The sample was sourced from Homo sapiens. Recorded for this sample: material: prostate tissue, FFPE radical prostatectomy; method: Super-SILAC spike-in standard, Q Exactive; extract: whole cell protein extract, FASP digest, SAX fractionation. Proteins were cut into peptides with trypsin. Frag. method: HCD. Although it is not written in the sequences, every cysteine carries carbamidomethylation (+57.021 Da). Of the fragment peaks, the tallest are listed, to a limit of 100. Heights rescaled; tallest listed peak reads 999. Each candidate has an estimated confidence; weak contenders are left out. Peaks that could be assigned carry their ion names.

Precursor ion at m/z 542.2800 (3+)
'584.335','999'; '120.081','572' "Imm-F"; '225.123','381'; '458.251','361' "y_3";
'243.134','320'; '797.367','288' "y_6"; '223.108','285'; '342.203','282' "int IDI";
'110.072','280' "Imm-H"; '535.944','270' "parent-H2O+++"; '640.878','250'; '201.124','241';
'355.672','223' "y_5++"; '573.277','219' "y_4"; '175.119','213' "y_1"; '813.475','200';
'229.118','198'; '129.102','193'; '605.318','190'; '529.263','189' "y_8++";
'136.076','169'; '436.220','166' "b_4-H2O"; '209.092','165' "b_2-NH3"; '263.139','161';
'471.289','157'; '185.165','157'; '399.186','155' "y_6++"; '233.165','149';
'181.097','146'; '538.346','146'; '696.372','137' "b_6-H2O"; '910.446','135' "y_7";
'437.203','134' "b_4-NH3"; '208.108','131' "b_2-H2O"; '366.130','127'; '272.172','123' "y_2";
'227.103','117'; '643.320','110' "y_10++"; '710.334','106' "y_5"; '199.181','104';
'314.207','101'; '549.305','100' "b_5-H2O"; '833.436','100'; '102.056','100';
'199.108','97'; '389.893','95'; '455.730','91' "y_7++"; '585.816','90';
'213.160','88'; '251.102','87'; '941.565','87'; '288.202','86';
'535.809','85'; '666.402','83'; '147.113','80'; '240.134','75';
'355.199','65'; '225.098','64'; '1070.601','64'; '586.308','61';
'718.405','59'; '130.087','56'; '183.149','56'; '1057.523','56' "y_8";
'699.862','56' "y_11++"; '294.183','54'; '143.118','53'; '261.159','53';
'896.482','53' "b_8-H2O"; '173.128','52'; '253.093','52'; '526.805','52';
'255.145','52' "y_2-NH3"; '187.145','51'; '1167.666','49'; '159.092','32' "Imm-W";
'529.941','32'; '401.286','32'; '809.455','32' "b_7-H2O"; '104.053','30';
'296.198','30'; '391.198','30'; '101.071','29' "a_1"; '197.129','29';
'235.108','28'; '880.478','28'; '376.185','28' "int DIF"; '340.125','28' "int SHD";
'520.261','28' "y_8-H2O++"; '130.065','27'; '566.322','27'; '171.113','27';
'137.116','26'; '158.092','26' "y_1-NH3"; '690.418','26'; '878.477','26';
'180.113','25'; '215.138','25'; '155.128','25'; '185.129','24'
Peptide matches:
* QPIDIFLSHDWPR selected as M+1, probability 0.90
Calculated mass: 1622.8205 Da
Protein match: Lariat debranching enzyme (DBR1, Q9UK59)
Residues: 166-178
Organism: Homo sapiens